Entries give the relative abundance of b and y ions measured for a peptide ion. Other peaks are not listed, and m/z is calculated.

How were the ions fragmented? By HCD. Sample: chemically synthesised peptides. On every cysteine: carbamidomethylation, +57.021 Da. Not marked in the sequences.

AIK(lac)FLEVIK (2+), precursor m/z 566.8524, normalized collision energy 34
147.113:376 [y(1)]
185.128:245 [b(2)]
260.197:295 [y(2)]
359.265:218 [y(3)]
385.245:301 [b(3)]
474.792:252 [y(7)++]
488.308:264 [y(4)]
531.334:44 [y(8)++]
601.392:350 [y(5)]
748.460:801 [y(6)]
948.576:999 [y(7)]

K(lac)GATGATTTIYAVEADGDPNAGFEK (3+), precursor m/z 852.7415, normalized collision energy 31
147.113:705 [y(1)]
244.129:121 [b(5)++]
258.145:165 [b(2)]
276.155:165 [y(2)]
423.224:129 [y(3)]
439.206:58 [y(8)++]
480.245:211 [y(4)]
487.761:253 [b(10)++]
551.282:224 [y(5)]
558.288:111 [b(6)]
604.812:49 [b(12)++]
625.270:84 [y(12)++]
665.325:168 [y(6)]
710.323:135 [y(14)++]
718.867:153 [b(14)++]
760.384:182 [b(8)]
762.378:999 [y(7)]
861.431:228 [b(9)]
877.405:253 [y(8)]
934.427:360 [y(9)]
946.450:160 [b(19)++]
974.515:467 [b(10)]
1003.471:102 [b(20)++]
1049.453:310 [y(10)]
1120.491:574 [y(11)]
1137.579:174 [b(11)]
1150.040:29 [y(23)++]
1249.533:390 [y(12)]
1348.602:289 [y(13)]
1419.639:138 [y(14)]

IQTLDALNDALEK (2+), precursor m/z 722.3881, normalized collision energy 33
147.113:511 [y(1)]
242.150:63 [b(2)]
276.155:444 [y(2)]
343.198:47 [b(3)]
389.239:485 [y(3)]
456.282:73 [b(4)]
460.277:999 [y(4)]
571.309:305 [b(5)]
642.346:199 [b(6)]
755.430:206 [b(7)]
988.495:42 [y(9)]

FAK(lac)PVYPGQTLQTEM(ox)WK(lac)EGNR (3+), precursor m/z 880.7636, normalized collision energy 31
175.119:402 [y(1)]
219.113:130 [b(2)]
238.117:29 [y(4)++]
289.162:94 [y(2)]
346.183:395 [y(3)]
419.229:999 [b(3)]
431.214:187 [y(6)++]
438.237:69 [b(7)++]
475.226:557 [y(4)]
504.732:70 [y(7)++]
516.282:143 [b(4)]
581.301:41 [b(10)++]
615.350:85 [b(5)]
619.777:5 [y(9)++]
675.342:291 [y(5)]
701.872:13 [b(12)++]
752.396:217 [b(13)++]
778.413:408 [b(6)]
854.902:7 [y(13)++]
861.421:316 [y(6)]
931.939:56 [y(15)++]
932.488:19 [b(8)]
983.474:57 [b(16)++]
1008.457:156 [y(7)]
1013.470:93 [y(16)++]
1137.499:104 [y(8)]
1161.594:20 [b(10)]
1176.564:99 [b(19)++]
1238.547:189 [y(9)]
1366.606:130 [y(10)]
1402.737:52 [b(12)]
1765.817:10 [y(14)]

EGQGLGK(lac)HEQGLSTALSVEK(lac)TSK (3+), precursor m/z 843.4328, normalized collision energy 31
147.113:231 [y(1)]
187.071:55 [b(2)]
234.145:86 [y(2)]
315.130:174 [b(3)]
335.193:199 [y(3)]
372.151:43 [b(4)]
382.213:21 [y(6)++]
425.729:42 [y(7)++]
440.220:96 [b(8)++]
482.271:114 [y(8)++]
485.235:95 [b(5)]
504.741:87 [b(9)++]
517.790:28 [y(9)++]
535.309:175 [y(4)]
568.770:5 [b(10)++]
597.281:52 [b(11)++]
653.823:45 [b(12)++]
664.351:319 [y(5)]
697.339:51 [b(13)++]
742.373:78 [b(7)]
747.863:28 [b(14)++]
850.452:999 [y(7)]
879.432:111 [b(8)]
893.963:181 [y(16)++]
963.536:489 [y(8)]
1022.531:77 [y(18)++]
1034.573:221 [y(9)]
1097.553:6 [b(20)++]
1107.584:20 [y(20)++]
1135.620:122 [y(10)]
1136.533:64 [b(10)]
1193.555:13 [b(11)]
1222.652:221 [y(11)]
1306.639:96 [b(12)]
1392.758:31 [y(13)]
1393.671:38 [b(13)]
1494.718:28 [b(14)]
1649.859:6 [y(15)]

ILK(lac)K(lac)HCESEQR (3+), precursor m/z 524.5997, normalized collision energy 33
175.119:959 [y(1)]
227.175:606 [b(2)]
303.178:999 [y(2)]
314.207:416 [b(4)++]
519.252:708 [y(4)]
648.295:355 [y(5)]